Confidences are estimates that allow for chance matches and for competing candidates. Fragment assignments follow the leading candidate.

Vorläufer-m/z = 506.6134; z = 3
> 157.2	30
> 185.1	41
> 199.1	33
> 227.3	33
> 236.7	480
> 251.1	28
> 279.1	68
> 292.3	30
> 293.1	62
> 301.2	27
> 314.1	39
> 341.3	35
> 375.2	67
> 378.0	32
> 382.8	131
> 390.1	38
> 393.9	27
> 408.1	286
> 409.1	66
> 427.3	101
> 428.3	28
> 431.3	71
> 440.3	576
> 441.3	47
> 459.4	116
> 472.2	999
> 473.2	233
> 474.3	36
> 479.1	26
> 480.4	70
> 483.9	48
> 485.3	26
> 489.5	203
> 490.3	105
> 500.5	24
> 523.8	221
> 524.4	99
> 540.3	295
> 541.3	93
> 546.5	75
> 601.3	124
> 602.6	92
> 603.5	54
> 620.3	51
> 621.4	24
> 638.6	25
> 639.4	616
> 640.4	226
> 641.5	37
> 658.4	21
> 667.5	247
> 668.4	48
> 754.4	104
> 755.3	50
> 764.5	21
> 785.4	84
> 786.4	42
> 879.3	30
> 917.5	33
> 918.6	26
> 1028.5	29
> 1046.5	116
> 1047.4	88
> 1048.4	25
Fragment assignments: 375.2 = y3 +SLR, 472.2 = y4 +P, 236.7 = y4^2, 601.3 = y5 +E, 301.2 = y5^2, 764.5 = y6 +Y, 382.8 = y6^2, 879.3 = y7 +D, 440.3 = y7^2, 489.5 = y8^2 +V, 546.5 = y9^2 +L, 602.6 = y10^2 +I, 667.5 = y11^2 +E, 185.1 = b2 +AI, 314.1 = b3 +E, 427.3 = b4 +I, 540.3 = b5 +L, 639.4 = b6 +V, 754.4 = b7 +D, 917.5 = b8 +Y, 459.4 = b8^2, 1046.5 = b9 +E, 523.8 = b9^2, 1028.5 = b9-H2O, 428.3 = b4 13C, 473.2 = y4 13C, 541.3 = b5 13C, 640.4 = b6 13C, 755.3 = b7 13C, 1047.4 = b9 13C
Likeliest peptide: AIEILVDYEPSLR
Probability: 99%
Formula: C69H112N16O22 | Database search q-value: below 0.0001 | Order not shown by the fragments: A1-I2, S11-R13

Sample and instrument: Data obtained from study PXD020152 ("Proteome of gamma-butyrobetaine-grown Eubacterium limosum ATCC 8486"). Sample source (organism): Eubacterium limosum. Sample conditions: strain: ATCC 8486; genome: CP019962.1; material: cells; treatment: gamma-butyrobetaine as growth substrate; dose: 50 mM; medium: defined anaerobic low salt medium. enzyme=trypsin. Source instrument: Orbitrap Fusion. The fragment scans are low resolution (about ±0.5 m/z).